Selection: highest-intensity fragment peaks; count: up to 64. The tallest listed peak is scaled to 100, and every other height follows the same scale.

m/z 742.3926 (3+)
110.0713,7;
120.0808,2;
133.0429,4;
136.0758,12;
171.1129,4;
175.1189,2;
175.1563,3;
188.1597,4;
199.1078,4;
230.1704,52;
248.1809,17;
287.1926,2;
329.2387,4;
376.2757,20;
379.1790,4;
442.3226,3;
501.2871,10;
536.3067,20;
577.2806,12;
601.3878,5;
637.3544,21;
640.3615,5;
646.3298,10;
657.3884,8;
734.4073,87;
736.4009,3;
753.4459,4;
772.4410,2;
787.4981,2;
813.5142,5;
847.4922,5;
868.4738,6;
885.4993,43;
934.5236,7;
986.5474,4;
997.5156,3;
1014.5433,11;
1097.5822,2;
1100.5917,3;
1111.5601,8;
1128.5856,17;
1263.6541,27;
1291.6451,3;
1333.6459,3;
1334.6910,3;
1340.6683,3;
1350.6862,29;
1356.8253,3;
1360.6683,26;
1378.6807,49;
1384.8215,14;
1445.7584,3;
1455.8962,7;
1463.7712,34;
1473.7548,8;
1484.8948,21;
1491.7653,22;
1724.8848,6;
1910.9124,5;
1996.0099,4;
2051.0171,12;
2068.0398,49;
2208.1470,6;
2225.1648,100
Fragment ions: y1+ +K(tmt) = 376.2757, y2+ +C(cam) = 536.3067, y3+ +T = 637.3544, y4+ +P = 734.4073, y5+ +L = 847.4922, y6+ +S = 934.5236, y7+ +Y = 1097.5822, y9+ +EN = 1340.6683, y12+ +RID = 1724.8848, b1+ +(tmt)-G = 287.1926, b3+ +VD = 501.2871, b4+ +R = 657.3884, b6+ +ID = 885.4993, b7+ +E = 1014.5433, b8+ +N = 1128.5856, b9+ +Y = 1291.6451, b9++ = 646.3298, b10+ +S = 1378.6807, b11+ +L = 1491.7653, b4-NH3+ = 640.3615, b5-NH3+ = 753.4459, b6-NH3+ = 868.4738, b7-NH3+ = 997.5156, b8-NH3+ = 1111.5601, b10-H2O+ = 1360.6683, b11-H2O+ = 1473.7548, a7+ = 986.5474, a8+ = 1100.5917, a9+ = 1263.6541, a10+ = 1350.6862, a11+ = 1463.7712, precursor+ = 2225.1648, internal-PT-CO = 171.1129, internal-PT = 199.1078, imm(C(cam)) = 133.0429, imm(Y) = 136.0758, tag ion = 230.1704
Peptide call: (tmt)-GVDRIDENYSLPTC(cam)K(tmt) [secure]
Modified residues: a TMT 6/10/11-plex tag on the N-terminus, carbamidomethylation on C14 and a TMT 6/10/11-plex tag on K15
Elemental formula: C90[13C]8H159N23[15N]2O31S
Bond coverage: 12 of 14
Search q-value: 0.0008
Source protein: SEC23-interacting protein (SEC23IP, Q9Y6Y8)
Protein positions: 801-815
Neutral mass: 2224.156 Da
Order not fixed by the main ion series: V2-D3, I5-D6

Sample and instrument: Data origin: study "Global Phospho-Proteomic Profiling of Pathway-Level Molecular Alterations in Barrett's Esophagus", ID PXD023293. Biological source: Homo sapiens. Cleaved with trypsin. The mass spectrometer used for acquisition was Q Exactive HF-X. Fragment m/z values are singly charged equivalents where a charge could be assigned, and as recorded otherwise.